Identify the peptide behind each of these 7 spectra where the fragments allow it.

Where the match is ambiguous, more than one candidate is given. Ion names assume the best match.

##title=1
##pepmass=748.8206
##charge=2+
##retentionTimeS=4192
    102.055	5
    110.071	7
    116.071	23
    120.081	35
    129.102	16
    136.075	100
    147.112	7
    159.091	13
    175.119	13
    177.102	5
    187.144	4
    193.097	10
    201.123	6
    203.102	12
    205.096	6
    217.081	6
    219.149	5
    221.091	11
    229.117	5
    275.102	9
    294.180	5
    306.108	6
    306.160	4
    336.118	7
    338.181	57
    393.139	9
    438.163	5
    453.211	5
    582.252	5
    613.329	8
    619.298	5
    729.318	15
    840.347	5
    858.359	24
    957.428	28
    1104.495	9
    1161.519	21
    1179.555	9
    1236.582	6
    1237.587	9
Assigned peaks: no assignments
Proposed peptide: unidentified

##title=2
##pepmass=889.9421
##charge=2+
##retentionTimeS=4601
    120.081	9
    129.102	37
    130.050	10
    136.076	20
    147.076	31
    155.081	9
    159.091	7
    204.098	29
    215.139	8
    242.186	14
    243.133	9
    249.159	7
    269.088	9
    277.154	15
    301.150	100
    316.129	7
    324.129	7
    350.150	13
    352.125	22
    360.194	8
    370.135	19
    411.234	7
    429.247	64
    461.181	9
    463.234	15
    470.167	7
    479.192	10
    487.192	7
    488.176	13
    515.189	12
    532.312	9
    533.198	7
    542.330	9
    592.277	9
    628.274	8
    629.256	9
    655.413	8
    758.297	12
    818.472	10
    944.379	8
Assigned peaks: no assignments
Proposed peptide: unassigned

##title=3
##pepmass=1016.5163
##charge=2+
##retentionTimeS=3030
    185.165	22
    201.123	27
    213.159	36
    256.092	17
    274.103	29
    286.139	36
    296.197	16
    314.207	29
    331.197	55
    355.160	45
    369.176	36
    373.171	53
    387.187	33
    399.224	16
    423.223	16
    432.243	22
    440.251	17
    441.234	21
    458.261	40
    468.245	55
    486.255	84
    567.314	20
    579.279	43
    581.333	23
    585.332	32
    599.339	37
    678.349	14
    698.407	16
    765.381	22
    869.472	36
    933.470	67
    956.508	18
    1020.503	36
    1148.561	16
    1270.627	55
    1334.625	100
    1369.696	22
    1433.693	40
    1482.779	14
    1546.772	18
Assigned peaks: no assignments
Proposed peptide: not identified

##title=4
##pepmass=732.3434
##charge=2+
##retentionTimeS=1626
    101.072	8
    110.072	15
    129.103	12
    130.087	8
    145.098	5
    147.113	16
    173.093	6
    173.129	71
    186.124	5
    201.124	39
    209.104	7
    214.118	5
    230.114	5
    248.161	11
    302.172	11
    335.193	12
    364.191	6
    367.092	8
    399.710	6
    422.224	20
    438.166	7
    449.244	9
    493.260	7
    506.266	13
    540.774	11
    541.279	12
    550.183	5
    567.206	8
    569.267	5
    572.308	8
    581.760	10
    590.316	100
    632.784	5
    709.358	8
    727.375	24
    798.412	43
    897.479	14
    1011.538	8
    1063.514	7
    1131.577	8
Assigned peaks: no assignments
Proposed peptide: not identified

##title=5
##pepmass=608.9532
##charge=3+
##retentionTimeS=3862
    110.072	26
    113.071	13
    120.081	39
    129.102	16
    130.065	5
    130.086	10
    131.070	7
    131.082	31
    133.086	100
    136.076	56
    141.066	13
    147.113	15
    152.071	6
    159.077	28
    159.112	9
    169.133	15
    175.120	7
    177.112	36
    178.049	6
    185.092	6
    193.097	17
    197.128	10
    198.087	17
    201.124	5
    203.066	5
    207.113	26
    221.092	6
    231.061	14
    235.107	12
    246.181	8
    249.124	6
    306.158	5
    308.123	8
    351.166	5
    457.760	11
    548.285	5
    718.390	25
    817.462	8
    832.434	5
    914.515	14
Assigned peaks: no assignments
Proposed peptide: no confident match

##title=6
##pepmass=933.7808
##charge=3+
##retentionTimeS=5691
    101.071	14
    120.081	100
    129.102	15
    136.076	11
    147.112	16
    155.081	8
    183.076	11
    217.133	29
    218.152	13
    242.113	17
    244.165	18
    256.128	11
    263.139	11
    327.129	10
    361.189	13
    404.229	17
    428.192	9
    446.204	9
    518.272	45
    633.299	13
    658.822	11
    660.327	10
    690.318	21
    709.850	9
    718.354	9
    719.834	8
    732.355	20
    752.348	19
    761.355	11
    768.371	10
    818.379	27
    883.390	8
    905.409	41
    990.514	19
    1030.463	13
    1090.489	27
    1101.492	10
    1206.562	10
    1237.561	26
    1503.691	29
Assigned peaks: no assignments
Proposed peptide: no peptide assigned

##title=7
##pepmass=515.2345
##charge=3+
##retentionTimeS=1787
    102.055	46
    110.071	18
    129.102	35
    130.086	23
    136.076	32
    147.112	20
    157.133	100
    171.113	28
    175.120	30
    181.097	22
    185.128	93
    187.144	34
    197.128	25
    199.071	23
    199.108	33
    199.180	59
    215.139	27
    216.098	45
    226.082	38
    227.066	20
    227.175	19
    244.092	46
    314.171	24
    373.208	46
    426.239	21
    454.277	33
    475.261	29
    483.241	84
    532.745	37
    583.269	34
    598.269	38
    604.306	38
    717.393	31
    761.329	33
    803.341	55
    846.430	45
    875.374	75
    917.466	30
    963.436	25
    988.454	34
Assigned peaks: no assignments
Proposed peptide: unidentified

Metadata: Organism of origin: Drosophila melanogaster. Protease used: trypsin. These are HCD spectra acquired on Q Exactive.